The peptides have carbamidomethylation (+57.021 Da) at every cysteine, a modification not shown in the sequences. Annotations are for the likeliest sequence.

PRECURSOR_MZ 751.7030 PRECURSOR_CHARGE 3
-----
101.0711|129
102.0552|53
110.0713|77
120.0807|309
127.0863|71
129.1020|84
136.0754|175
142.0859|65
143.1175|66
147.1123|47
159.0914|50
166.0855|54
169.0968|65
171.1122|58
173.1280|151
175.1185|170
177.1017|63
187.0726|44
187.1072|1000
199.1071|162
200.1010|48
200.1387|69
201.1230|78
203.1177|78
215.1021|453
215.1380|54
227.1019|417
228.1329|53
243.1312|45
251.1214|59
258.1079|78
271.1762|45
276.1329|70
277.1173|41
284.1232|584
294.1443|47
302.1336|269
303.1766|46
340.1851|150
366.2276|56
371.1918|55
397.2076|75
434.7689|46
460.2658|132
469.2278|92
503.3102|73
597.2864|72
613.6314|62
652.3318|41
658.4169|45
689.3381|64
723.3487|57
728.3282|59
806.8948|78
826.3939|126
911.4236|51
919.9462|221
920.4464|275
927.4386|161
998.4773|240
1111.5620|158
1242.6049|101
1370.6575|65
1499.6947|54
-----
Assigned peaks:
ion	m/z
y1	175.1185
y3	460.2658
y5	689.3381
y6	826.3939
y7	927.4386
y8	998.4773
y9	1111.5620
y10	1242.6049
y11	1370.6575
y12	1499.6947
y13++	806.8948
y15++	919.9462
b2	215.1021
b3	302.1336
y15-NH3++	911.4236
b3-H2O	284.1232
b4-H2O	397.2076
a2	187.1072
int SL-CO	173.1280
int PE-CO	199.1071
int SL	201.1230
int EI-CO	215.1380
int PE	227.1019
int EI	243.1312
int EQ	258.1079
int LPE	340.1851
int IEQ	371.1918
int PEIE	469.2278
int PEIEQ	597.2864
int PEIEQM	728.3282
immonium Q	101.0711
immonium E	102.0552
immonium H	110.0713
immonium W	159.0914
y15++ iso1	920.4464
Sequence: DVSLPEIEQMLATHNDWVR
Reliability: 0.99
Also possible: -
Share of listed intensity explained: 75%; Backbone bonds with an ion: 14 of 18; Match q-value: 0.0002; Neutral mass: 2252.087 Da

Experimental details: The peptides result from digestion with trypsin. Precursors were fragmented using HCD; instrument: Q Exactive HF.